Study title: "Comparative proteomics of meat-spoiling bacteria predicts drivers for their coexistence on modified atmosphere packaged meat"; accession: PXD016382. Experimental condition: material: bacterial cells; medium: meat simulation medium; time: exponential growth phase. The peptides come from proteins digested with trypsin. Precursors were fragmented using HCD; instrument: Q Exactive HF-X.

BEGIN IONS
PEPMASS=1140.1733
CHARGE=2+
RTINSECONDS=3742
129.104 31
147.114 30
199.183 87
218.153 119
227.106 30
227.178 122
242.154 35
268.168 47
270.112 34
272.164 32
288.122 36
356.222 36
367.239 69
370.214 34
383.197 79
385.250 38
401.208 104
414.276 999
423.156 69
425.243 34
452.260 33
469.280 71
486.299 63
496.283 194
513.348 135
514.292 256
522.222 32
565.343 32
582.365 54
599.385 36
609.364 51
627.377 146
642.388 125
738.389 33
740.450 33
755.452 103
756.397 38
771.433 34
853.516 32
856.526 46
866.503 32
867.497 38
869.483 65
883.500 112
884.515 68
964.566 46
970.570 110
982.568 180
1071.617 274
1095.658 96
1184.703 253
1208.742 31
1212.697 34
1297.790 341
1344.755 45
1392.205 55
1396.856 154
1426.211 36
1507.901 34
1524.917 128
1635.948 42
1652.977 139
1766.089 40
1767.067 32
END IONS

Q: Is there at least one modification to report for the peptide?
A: No reportable modification.

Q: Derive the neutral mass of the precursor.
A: Evaluating 2 × (m/z − 1.00728) gives 2278.332 Da.

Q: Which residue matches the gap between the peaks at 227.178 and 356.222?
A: The step is 129.044; glutamate (E) has residue mass 129.043 and matches it.

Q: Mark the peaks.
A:
y4 414.28
y12 1297.79
y10 1071.62
b5 514.29
y11 1184.70
b5-H2O 496.28
b9 982.57
y13 1396.86
b6 627.38
y15 1652.98
y5 513.35
y14 1524.92
y6 642.39
b2 227.18
y2 218.15
b8 883.50
y9 970.57
internal-IESA 401.21
b10 1095.66
a2 199.18
internal-IQQV 469.28
internal-VPVA 367.24
a5 486.30
b6-H2O 609.36
internal-PVA 268.17
b9-H2O 964.57
y8 856.53
y15-NH3 1635.95
a6 599.39
internal-ESA 288.12
b3 356.22
internal-IQ 242.15
y14-NH3 1507.90
internal-IQQ 370.21
b4-H2O 425.24
internal-ESA-H2O 270.11
internal-SAI 272.16
b11 1208.74
y1-H2O 129.10
y1 147.11

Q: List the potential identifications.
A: LIESAIQQVIITNTIEVPVAK
Match confidence: very likely, 90%